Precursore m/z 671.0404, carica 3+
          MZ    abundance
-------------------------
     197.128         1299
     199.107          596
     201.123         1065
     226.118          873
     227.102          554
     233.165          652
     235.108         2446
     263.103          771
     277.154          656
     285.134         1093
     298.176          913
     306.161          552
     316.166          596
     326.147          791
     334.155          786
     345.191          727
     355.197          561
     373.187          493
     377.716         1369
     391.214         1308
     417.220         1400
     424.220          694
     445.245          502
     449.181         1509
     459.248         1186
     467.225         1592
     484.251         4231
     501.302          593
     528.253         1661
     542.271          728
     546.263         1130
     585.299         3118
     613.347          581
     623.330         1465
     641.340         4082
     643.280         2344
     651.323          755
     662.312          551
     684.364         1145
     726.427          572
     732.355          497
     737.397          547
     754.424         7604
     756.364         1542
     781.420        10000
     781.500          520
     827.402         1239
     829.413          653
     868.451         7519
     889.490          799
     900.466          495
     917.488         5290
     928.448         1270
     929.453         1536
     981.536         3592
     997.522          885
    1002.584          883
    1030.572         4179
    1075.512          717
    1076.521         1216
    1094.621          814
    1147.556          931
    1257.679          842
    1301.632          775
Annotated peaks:
484.25  y4
585.30  y5 +T
684.36  y6 +V
781.42  y7 +P
391.21  y7²⁺
868.45  y8 +S
981.54  y9 +I
1094.62  y10 +L
1257.68  y11 +Y
285.13  b2 +HF
542.27  b5 +GLS
641.34  b6 +V
754.42  b7 +I
377.72  b7²⁺
917.49  b8 +Y
459.25  b8²⁺
1030.57  b9 +L
467.23  y4-NH3
623.33  b6-H2O
613.35  a6
726.43  a7
889.49  a8
1002.58  a9
197.13  int PV
199.11  int TP
201.12  int LS
277.15  int IY
298.18  int ISP
Matches:
1. HFGLSVIYLISPVTPPDR | near certain
PTMs: none | Elemental formula: C95H147N23O25 | Calculated mass: 2010.0938 Da | Error: +2.7 ppm | Explained intensity: 67% | Bond coverage: 11 of 17 | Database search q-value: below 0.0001 | Protein: Tryptophan synthase alpha chain (trpA, Q8KEZ7) | Organism: Chlorobaculum tepidum | Observed mass: 2010.099 Da

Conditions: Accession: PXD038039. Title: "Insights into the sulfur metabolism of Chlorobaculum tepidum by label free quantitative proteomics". Sample origin: Chlorobaculum tepidum TLS. Sample conditions: material: whole cell lysate; time: 20 hours post incubation. Proteins were cut into peptides with trypsin. Fragmentation was done with HCD.